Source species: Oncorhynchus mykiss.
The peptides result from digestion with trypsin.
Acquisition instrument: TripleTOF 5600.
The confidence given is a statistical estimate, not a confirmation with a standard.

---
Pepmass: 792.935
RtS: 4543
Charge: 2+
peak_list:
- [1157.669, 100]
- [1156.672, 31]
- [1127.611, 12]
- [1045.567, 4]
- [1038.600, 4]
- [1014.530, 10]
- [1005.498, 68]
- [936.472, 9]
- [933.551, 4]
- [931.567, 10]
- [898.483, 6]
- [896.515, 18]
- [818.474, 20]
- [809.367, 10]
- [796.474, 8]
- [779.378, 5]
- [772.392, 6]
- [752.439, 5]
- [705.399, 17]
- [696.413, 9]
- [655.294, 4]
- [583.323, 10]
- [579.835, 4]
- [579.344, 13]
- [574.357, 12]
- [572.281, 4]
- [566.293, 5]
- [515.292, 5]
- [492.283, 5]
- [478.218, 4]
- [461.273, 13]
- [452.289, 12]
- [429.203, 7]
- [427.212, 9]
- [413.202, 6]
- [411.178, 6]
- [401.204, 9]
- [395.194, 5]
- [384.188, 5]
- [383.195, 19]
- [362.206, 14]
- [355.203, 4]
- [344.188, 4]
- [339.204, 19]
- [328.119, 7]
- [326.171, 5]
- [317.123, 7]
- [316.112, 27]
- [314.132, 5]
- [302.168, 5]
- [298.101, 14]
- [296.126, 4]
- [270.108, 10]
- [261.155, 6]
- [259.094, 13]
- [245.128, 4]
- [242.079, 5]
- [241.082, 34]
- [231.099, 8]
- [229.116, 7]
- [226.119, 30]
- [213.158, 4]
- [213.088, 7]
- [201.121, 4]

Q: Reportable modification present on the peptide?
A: No, there is none to report.

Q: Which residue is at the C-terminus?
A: K = lysine.

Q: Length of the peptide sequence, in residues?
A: Residue count: 15.

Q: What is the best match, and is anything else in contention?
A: EEGIPQILMIVTGGK, very high

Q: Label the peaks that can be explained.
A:
a2 231.10
b2-H2O 241.08
b2 259.09
y3 261.16
b3-H2O 298.10
b3 316.11
int. IPQ 339.20
y4-H2O 344.19
y4 362.21
a4 401.20
b4 429.20
int. IPQI 452.29
y5 461.27
y6 574.36
int. PQILMI 696.41
y7 705.40
y8 818.47
y9 931.57
y11 1156.67

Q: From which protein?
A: Collagen alpha-3(VI) chain (A0A8C7T7K8), residues 4397 to 4411; the same sequence is also encoded elsewhere (other genes: 4).